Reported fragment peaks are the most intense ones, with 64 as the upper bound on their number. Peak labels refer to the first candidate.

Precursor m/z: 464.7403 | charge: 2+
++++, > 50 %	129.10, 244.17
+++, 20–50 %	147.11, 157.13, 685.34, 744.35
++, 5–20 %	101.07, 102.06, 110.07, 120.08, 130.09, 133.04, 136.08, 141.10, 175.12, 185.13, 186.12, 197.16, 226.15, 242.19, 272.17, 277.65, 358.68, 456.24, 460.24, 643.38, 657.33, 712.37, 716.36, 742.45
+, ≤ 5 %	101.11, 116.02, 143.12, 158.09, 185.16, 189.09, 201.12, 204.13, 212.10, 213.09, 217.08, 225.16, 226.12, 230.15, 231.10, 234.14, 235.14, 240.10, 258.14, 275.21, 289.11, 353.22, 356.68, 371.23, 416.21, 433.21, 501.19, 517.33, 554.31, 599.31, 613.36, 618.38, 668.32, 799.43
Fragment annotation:
- 147.11: y1
- 244.17: y2
- 456.24: y4
- 744.35: y7
- 185.13: b2
- 129.10: y1-H2O
- 130.09: y1-NH3
- 226.15: y2-H2O
- 157.13: a2
- 289.11: internal SSN
- 101.11: imm. K
Assignment: ALSSNPDPK
Estimated probability: 0.99
Could also be: none found
Modifications: none; Formula: C39H65N11O15; Calculated mass: 927.4662 Da; Cleavages seen: 4 of 8; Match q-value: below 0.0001; Source protein: 3-oxoacyl-[acyl-carrier-protein] synthase, mitochondrial (Oxsm, Q9D404); Species: Mus musculus; Residues whose order the peaks leave open: A1-L2, S3-N5, P6-D7

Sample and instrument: Organism: Mus musculus. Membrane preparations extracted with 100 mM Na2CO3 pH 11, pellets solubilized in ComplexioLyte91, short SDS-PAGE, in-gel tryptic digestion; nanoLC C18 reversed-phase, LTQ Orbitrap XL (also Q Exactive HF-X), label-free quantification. Sample details: genotype: wild type; material: bladder; extract: integral membrane fraction (carbonate-extracted); time: adult. Proteins were proteolysed with trypsin.